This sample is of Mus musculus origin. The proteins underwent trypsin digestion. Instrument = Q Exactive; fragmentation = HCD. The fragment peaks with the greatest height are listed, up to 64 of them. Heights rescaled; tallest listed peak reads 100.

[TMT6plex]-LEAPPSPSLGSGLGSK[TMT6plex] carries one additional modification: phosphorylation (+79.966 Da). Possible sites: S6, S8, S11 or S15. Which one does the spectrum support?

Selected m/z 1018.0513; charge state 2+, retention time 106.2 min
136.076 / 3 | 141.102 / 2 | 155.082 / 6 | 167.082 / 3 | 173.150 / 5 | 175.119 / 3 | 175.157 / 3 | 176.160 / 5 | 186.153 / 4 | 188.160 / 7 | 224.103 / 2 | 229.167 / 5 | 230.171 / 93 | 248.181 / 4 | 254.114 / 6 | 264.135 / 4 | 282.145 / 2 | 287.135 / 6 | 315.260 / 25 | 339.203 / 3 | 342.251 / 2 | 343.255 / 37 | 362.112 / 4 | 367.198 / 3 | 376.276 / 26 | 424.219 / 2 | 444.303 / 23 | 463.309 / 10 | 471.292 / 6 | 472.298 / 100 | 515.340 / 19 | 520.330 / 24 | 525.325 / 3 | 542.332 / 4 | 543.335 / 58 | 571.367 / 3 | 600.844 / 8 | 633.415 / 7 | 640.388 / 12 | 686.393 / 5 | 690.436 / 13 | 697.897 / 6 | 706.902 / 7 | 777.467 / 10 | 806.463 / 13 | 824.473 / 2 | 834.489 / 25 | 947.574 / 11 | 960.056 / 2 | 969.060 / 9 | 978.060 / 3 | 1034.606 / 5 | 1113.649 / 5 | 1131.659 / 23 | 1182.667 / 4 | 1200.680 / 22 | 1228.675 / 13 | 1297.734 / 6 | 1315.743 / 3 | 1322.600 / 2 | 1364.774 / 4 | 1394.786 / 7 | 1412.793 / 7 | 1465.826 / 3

Modification at S6 explains y9 at 1034.606 and y10 at 1131.659; modification at S8 does not. Supporting ion data: y7 at 834.489, y8 at 947.574 and y10 at 1131.659. Fit: S6, not S11. Evidence: y3 at 520.330, y7 at 834.489 and y10 at 1131.659. Fits S6. Does not fit S15. Modified at S6: [TMT6plex]-LEAPPS[Phospho]PSLGSGLGSK[TMT6plex].

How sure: 99%
Identified fragments: 376.28 y1; 463.31 y2; 520.33 y3; 633.42 y4; 690.44 y5; 777.47 y6; 834.49 y7; 947.57 y8; 1034.61 y9; 1131.66 y10; 343.26 b1; 472.30 b2; 543.34 b3; 640.39 b4; 1113.65 y10-H2O; 1200.68 y11-H3PO4; 600.84 y11-H3PO4²⁺; 1297.73 y12-H3PO4; 1394.79 y13-H3PO4; 697.90 y13-H3PO4²⁺; 1465.83 y14-H3PO4; 525.33 b3-H2O; 806.46 b6-H3PO4; 315.26 a1; 444.30 a2; 515.34 a3; 969.06 precursor-H3PO4²⁺; 362.11 int PPS[Phospho]; 230.17 tag ion